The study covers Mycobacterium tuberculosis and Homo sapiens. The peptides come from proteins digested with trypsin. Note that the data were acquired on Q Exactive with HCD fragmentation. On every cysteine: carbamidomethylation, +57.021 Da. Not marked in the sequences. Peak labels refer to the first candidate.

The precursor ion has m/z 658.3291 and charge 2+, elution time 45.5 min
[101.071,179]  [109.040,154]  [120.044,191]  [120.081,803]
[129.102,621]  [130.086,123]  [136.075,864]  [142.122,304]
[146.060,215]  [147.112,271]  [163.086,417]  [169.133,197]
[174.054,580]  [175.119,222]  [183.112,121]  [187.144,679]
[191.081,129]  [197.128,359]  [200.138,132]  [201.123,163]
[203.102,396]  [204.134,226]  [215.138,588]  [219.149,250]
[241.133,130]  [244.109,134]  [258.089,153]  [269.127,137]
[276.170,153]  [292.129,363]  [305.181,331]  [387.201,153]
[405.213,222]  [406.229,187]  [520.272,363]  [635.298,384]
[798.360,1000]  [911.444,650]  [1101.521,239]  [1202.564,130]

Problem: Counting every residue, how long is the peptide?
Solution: It contains 11 residues.

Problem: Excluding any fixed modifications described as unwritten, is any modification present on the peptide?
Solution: Yes, specifically oxidation to kynurenine on W3.

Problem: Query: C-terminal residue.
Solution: The residue is lysine (K).

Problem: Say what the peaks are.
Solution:
y1-H2O 129.102
y1-NH3 130.086
Y immonium 136.075
y1 147.112
a2 187.144
b2-H2O 197.128
int. TT 203.102
y2 204.134
b2 215.138
int. TW[+3.9949] 292.129
y3 305.181
b3-H2O 387.201
b3 405.213
y4 406.229
y5 520.272
y6 635.298
y7 798.360
y8 911.444
y9 1101.521
y10 1202.564

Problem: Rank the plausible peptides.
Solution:
  ITW[+3.9949]LYDNTTGK	90%